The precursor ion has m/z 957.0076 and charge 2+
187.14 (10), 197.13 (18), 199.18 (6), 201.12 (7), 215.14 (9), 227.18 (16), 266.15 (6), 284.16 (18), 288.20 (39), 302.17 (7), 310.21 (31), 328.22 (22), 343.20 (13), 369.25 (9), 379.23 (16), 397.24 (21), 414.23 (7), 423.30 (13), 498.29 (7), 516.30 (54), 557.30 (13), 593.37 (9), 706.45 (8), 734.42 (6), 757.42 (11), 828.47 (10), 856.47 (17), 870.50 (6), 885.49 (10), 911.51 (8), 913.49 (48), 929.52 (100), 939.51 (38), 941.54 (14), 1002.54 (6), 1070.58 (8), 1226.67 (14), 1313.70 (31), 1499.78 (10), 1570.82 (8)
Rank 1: TLQAWSGVEALSLPGDIR, 99%
Modifications: none; Chemical formula: C85H137N23O27; Calculated monoisotopic mass: 1912.0054 Da; Error: -2.5 ppm; Backbone bonds with an ion: 11 of 17; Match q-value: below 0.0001; Source protein: CRISPR-associated helicase Cas3 (CT1971, Q8KB27); Protein positions: 658-675; Protein's organism: Chlorobaculum tepidum; Measured neutral mass: 1912.001 Da
Fragment assignments:
* 187.14 = a_2
* 197.13 = b_2-H2O
* 215.14 = b_2
* 288.20 = y_2
* 343.20 = b_3
* 414.23 = b_4
* 557.30 = y_5
* 757.42 = y_7
* 870.50 = y_8
* 941.54 = y_9
* 1070.58 = y_10
* 1226.67 = y_12
* 1313.70 = y_13
* 1499.78 = y_14
* 1570.82 = y_15

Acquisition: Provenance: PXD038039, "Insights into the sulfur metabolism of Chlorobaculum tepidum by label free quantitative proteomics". The sample analysed here came from Chlorobaculum tepidum TLS. Conditions of this sample: material: whole cell lysate; time: 20 hours post incubation. Digest: trypsin. The spectra were recorded with HCD fragmentation.